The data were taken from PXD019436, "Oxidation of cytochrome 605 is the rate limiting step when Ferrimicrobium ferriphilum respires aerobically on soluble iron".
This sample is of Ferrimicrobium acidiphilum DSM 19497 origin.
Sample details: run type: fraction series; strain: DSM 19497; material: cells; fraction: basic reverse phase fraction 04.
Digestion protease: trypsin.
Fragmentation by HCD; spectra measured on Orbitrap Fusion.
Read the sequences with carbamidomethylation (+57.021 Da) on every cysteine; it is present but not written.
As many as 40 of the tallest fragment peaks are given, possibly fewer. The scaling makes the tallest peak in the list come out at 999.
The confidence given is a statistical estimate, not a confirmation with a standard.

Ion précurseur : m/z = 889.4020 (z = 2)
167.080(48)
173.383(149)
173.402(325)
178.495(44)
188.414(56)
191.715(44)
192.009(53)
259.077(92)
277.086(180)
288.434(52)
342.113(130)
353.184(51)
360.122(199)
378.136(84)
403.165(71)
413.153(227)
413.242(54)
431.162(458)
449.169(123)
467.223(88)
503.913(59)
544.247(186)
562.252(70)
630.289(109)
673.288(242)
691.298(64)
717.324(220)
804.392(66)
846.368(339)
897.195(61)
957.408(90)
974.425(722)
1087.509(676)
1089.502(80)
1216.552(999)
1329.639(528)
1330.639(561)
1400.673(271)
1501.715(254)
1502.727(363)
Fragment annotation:
- 259.08: b2-H2O
- 277.09: b2
- 360.12: b3-H2O
- 378.14: b3
- 431.16: b4-H2O
- 449.17: b4
- 467.22: y3
- 562.25: b5
- 630.29: y4
- 673.29: b6-H2O
- 691.30: b6
- 717.32: y5
- 804.39: b7
- 846.37: y6
- 957.41: y7-NH3
- 974.43: y7
- 1087.51: y8
- 1216.55: y9
- 1329.64: y10
- 1330.64: y10 isotope
- 1400.67: y11
- 1501.72: y12
- 1502.73: y12 isotope
ID: EM[Oxidation]TALEIQESYYER (confidence 99%)
Formula: C76H116N18O29S
Share of listed intensity explained: 80%
Backbone bonds with an ion: 10 of 13
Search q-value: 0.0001